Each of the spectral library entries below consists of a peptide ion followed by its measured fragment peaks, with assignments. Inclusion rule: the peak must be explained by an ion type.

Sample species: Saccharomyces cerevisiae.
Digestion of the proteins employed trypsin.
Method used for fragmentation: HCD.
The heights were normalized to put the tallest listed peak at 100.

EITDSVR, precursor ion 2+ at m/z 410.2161
<peaks>
> 102.0552 10 a1+
> 112.0874 4 immonium R-NH3
> 129.1149 3 immonium R
> 157.1095 3 y1-H2O+
> 158.0935 4 y1-NH3+
> 159.1142 2 int(SV-CO)
> 175.1199 26 y1+
> 187.1095 2 int(SV)
> 189.0878 8 int(TD-CO)
> 215.1400 64 a2+
> 217.0832 12 int(TD)
> 225.1238 8 b2-H2O+
> 243.1360 4 b2+
> 257.1626 4 y2-NH3+
> 274.1891 6 y2+
> 280.1476 6 y5-H2O++
> 286.1052 4 int(TDS-H2O)
> 289.1525 3 y5++
> 304.1156 3 int(TDS)
> 326.1729 9 b3-H2O+
> 344.1945 3 y3-NH3+
> 361.2216 55 y3+
> 458.2403 5 y4-H2O+
> 559.2880 7 y5-H2O+
> 577.2964 100 y5+
> 690.3838 3 y6+
</peaks>
Match confidence: very high, 99%

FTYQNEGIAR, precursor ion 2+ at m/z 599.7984
<peaks>
> 101.0713 9 immonium Q
> 120.0810 82 immonium F
> 136.0761 97 immonium Y
> 175.1202 18 y1+
> 221.1299 57 a2+
> 231.1140 18 b2-H2O+
> 237.1247 18 int(TY-CO)
> 246.1570 27 y2+
> 249.1237 23 b2+
> 265.1199 7 int(TY)
> 292.1311 13 int(YQ)
> 301.1139 6 int(NEG)
> 385.2011 7 y7-H2O++
> 394.1781 7 b3-H2O+
> 416.2650 30 y4+
> 467.2246 11 y8-NH3++
> 545.3117 24 y5+
> 659.3490 100 y6+
> 769.4022 9 y7-H2O+
> 770.3848 40 y7-NH3+
> 787.4111 76 y7+
> 950.4738 99 y8+
> 1051.5161 23 y9+
</peaks>
Match confidence: very high, 99%

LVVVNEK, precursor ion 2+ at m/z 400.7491
<peaks>
> 102.0554 18 immonium E
> 129.1027 29 y1-H2O+
> 130.0870 24 y1-NH3+
> 147.1138 25 y1+
> 185.1656 100 a2+
> 213.1612 28 b2+
> 276.1570 23 y2+
> 313.1884 14 int(VVN)
> 390.2008 35 y3+
> 489.2676 31 y4+
> 588.3410 93 y5+
> 687.4079 20 y6+
</peaks>
Match confidence: very high, 99%

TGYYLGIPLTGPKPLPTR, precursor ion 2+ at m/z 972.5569
<peaks>
> 136.0763 22 immonium Y
> 175.1205 3 y1+
> 322.1430 13 b3+
> 373.2233 4 y3+
> 457.2099 5 a4+
> 485.2050 6 b4+
> 583.3584 7 y5+
> 588.8636 25 y11++
> 598.2927 4 b5+
> 627.3156 6 a6+
> 637.3045 13 b6-H2O+
> 655.3162 12 b6+
> 673.9212 3 y13++
> 750.3858 4 b7-H2O+
> 768.4021 7 b7+
> 865.5302 6 y8+
> 966.5878 6 y9+
> 1159.7023 4 y11-NH3+
> 1176.7151 100 y11+
> 1289.7941 6 y12+
> 1346.8159 21 y13+
> 1459.9165 8 y14+
</peaks>
Match confidence: very high, 99%

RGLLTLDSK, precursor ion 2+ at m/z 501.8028
<peaks>
> 101.1079 5 immonium K
> 112.0877 6 immonium R-NH3
> 129.1028 58 y1-H2O+
> 130.0868 25 y1-NH3+
> 147.1136 32 y1+
> 216.1367 9 y2-H2O+
> 234.1460 67 y2+
> 271.1788 6 b5++
> 440.3003 7 b4+
> 462.2587 5 y4+
> 492.7946 10 precursor-H2O++
> 523.3394 6 b5-H2O+
> 541.3542 17 b5+
> 752.4359 7 b7-NH3+
> 769.4615 100 b7+
</peaks>
Match confidence: very high, 99%